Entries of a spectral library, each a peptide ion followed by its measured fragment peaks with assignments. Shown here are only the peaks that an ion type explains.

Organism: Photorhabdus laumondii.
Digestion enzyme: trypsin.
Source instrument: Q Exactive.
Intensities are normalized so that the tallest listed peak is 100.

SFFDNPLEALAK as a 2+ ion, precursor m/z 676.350
120.08/58% F immonium
129.10/4% y1-H2O
130.09/2% y1-NH3
147.11/5% y1
183.15/2% int(PL-CO)
200.14/1% y2-H2O
207.11/100% a2
211.14/2% int(PL)
217.10/2% b2-H2O
218.15/9% y2
230.08/2% int(DN)
235.11/37% b2
263.10/8% int(FD)
267.15/4% int(FF-CO)
295.14/1% int(FF)
314.17/2% int(LEA)
325.19/1% int(NPL)
331.23/5% y3
340.19/6% int(PLE)
371.23/3% y7++
377.15/6% int(FDN)
382.18/3% b3
402.27/11% y4
410.17/2% int(FFD)
411.22/9% int(PLEA)
428.25/2% y8++
440.21/1% int(DNPL)
454.23/2% int(NPLE)
497.21/3% b4
513.30/1% y5-H2O
524.31/4% int(PLEAL)
531.31/7% y5
594.22/1% b5-NH3
595.35/3% int(PLEALA)
644.40/4% y6
741.45/38% y7
838.47/2% y8-NH3
855.49/14% y8
970.52/21% y9
1100.57/1% y10-NH3
1117.59/23% y10
Probability correct: 0.99

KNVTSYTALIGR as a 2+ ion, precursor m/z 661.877
101.11/18% a1
136.08/10% Y immonium
175.12/16% y1
185.13/4% int(AL)
186.12/13% int(NV-CO)
201.12/16% int(VT)
214.12/10% int(NV)
225.13/6% b2-H2O
226.12/25% b2-NH3
232.14/15% y2
243.15/18% b2
314.22/9% a3
324.20/12% b3-H2O
325.19/12% b3-NH3
342.21/24% b3
345.22/8% y3
425.25/6% b4-H2O
443.26/7% b4
458.31/6% y4
529.35/10% y5
630.40/25% y6
652.87/11% precursor-H2O++
653.37/33% precursor-NH3++
793.46/27% y7
880.49/59% y8
963.52/4% y9-H2O
978.53/5% b9
981.54/100% y9
1080.61/57% y10
1177.63/4% y11-NH3
1194.65/71% y11
Probability correct: 0.99